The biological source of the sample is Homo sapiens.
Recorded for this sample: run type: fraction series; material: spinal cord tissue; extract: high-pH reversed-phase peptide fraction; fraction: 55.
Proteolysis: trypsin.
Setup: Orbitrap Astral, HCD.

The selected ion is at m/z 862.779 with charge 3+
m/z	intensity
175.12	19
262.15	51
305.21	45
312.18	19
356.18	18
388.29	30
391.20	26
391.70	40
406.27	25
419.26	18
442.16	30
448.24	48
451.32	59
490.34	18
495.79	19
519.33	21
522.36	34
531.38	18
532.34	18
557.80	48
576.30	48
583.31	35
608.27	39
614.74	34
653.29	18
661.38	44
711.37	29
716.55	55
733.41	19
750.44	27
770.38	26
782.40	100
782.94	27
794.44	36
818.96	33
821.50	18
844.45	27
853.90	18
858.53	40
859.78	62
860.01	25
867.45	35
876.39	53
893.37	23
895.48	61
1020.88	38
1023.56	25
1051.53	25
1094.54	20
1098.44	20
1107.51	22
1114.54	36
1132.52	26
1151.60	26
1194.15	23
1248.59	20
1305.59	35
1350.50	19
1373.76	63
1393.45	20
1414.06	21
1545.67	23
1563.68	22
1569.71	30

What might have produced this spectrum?
[+304.2071]-YDQALQQAVVDDDANNAK[+304.2071] (99%)

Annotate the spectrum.
451.32 y1, 522.36 y2, 750.44 y4, 1051.53 y7, 583.31 b2, 711.37 b3, 782.40 b4, 895.48 b5, 1151.60 b7, 733.41 y4-NH3, 1248.59 y9-NH3

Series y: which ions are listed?
y1, y2, y4 and y7.

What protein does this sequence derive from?
CD81 antigen (CD81, P60033), residues 127 to 144.

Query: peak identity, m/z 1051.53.
The identity of the m/z 1051.53 peak is y7: the last 7 residues (DDANNAK), charge 1+.